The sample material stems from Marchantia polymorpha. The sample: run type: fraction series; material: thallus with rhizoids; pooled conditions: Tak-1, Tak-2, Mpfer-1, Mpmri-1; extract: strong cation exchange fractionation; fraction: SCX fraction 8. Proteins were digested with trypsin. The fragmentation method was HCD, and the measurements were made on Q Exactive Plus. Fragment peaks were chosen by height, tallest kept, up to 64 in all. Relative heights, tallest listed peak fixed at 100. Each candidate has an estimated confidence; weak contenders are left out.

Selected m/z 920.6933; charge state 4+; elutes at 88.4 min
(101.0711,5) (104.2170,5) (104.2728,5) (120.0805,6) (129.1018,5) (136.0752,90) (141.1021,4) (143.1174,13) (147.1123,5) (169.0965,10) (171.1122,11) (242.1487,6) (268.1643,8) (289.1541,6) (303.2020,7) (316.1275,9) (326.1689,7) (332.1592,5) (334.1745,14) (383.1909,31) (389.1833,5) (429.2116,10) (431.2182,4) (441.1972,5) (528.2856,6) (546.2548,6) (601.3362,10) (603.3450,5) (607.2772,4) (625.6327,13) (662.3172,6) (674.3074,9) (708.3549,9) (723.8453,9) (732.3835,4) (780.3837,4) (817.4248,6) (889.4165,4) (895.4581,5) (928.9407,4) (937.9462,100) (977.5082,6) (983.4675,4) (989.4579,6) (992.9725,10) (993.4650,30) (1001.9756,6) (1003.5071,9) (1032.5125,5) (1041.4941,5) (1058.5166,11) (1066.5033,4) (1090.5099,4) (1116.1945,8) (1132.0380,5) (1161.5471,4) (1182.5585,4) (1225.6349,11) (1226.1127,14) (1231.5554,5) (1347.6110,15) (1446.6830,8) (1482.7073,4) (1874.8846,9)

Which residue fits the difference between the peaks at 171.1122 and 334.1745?
The distance between the peaks is 163.0623, which fits the residue mass of tyrosine (Y), 163.0633.

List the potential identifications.
GIYPAVDPLDSTSTM[+15.9949]LQPW[+31.9898]IVGEEHYETAQGVK
Probability correct: 0.90

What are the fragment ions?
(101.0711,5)[Imm-Q] (104.2170,5)[?] (104.2728,5)[?] (120.0805,6)[?] (129.1018,5)[y1-H2O] (136.0752,90)[Imm-Y] (141.1021,4)[PA-CO internal] (143.1174,13)[a2] (147.1123,5)[y1] (169.0965,10)[PA internal] (171.1122,11)[b2] (242.1487,6)[LQ internal] (268.1643,8)[PAV internal] (289.1541,6)[?] (303.2020,7)[y3] (316.1275,9)[PW[+31.9898] internal] (326.1689,7)[DPL internal] (332.1592,5)[W[+31.9898]I internal] (334.1745,14)[b3] (383.1909,31)[PAVD internal] (389.1833,5)[M[+15.9949]LQ internal] (429.2116,10)[PW[+31.9898]I internal] (431.2182,4)[?] (441.1972,5)[DPLD internal] (528.2856,6)[?] (546.2548,6)[?] (601.3362,10)[b6] (603.3450,5)[y6] (607.2772,4)[?] (625.6327,13)[y16+++] (662.3172,6)[?] (674.3074,9)[y12++] (708.3549,9)[?] (723.8453,9)[y13++] (732.3835,4)[y7] (780.3837,4)[y14++] (817.4248,6)[?] (889.4165,4)[y15++] (895.4581,5)[y8] (928.9407,4)[y16-H2O++] (937.9462,100)[y16++] (977.5082,6)[?] (983.4675,4)[?] (989.4579,6)[?] (992.9725,10)[y17-H2O++] (993.4650,30)[y17-NH3++] (1001.9756,6)[y17++] (1003.5071,9)[?] (1032.5125,5)[y9] (1041.4941,5)[?] (1058.5166,11)[y18++] (1066.5033,4)[?] (1090.5099,4)[?] (1116.1945,8)[y30+++] (1132.0380,5)[y19++] (1161.5471,4)[y10] (1182.5585,4)[y20++] (1225.6349,11)[?] (1226.1127,14)[?] (1231.5554,5)[?] (1347.6110,15)[y12] (1446.6830,8)[y13] (1482.7073,4)[y26++] (1874.8846,9)[y16]

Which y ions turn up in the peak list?
y1, y3, y6, y7, y8, y9, y10, y12, y13, y14, y15, y16, y17, y18, y19, y20, y26 and y30.

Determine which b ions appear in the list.
b2, b3 and b6.

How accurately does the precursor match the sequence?
The expected m/z is 920.6923, making the error +1.1 ppm.

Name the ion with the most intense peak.
Peak at m/z 937.9462, assigned y16++: the last 16 residues (PWIVGEEHYETAQGVK), charge 2+.